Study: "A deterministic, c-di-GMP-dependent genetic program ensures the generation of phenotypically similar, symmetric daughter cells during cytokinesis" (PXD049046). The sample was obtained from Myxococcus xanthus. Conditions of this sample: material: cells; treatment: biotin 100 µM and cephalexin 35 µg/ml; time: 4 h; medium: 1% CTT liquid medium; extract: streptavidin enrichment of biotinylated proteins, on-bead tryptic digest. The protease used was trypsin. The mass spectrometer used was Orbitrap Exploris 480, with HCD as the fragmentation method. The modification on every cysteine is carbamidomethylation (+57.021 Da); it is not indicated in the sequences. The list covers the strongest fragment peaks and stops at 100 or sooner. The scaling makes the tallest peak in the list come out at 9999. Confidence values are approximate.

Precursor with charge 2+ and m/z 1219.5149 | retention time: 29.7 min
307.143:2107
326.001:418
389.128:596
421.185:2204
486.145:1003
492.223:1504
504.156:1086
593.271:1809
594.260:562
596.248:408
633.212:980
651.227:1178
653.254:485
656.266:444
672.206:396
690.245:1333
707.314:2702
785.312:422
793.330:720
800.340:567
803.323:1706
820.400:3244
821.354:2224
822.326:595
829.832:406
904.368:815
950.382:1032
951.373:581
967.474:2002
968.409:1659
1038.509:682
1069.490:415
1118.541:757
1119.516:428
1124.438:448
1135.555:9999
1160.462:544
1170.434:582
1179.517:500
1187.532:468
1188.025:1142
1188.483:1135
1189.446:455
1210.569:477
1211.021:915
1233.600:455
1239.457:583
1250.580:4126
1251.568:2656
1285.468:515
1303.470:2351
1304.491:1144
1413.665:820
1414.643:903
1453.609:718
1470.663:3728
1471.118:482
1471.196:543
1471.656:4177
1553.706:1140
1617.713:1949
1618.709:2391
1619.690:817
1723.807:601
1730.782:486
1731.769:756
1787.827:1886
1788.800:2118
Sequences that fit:
1. TGDDDFGLM(ox)GYDPAFLNTANCK	99%
Modified residues: oxidation on M9
Matched intensity: 70%
Bonds covered: 17 of 21
Protein match: Citrate synthase (HNV28_02075, A0A7Y4IEF4)
Protein positions: 36-57
Taxon: Myxococcus xanthus
Order not shown by the fragments: T1-D4, C21-K22
Peak identities:
y10: 1135.555
y13 M+1: 1471.656
y11: 1250.580
y13: 1470.663
y7: 820.400
y6: 707.314
y14 M+1: 1618.709
b12: 1303.470
y3: 421.185
y2: 307.143
y8: 967.474
y14: 1617.713
y16: 1787.827
y5: 593.271
b8-H2O: 803.323
y4: 492.223
b7-H2O: 690.245
b6: 651.227
y14-CH4SO: 1553.706
b5: 504.156
b5-H2O: 486.145
b6-H2O: 633.212
p-NH3²⁺: 1211.021
y12: 1413.665
b9-CH4SO: 904.368
y10-NH3: 1118.541
y9: 1038.509
y16-CH4SO: 1723.807
b4: 389.128
b11-H2O: 1170.434
y14-H2O²⁺: 800.340
y21-NH3²⁺: 1160.462
b12-H2O: 1285.468
y15: 1730.782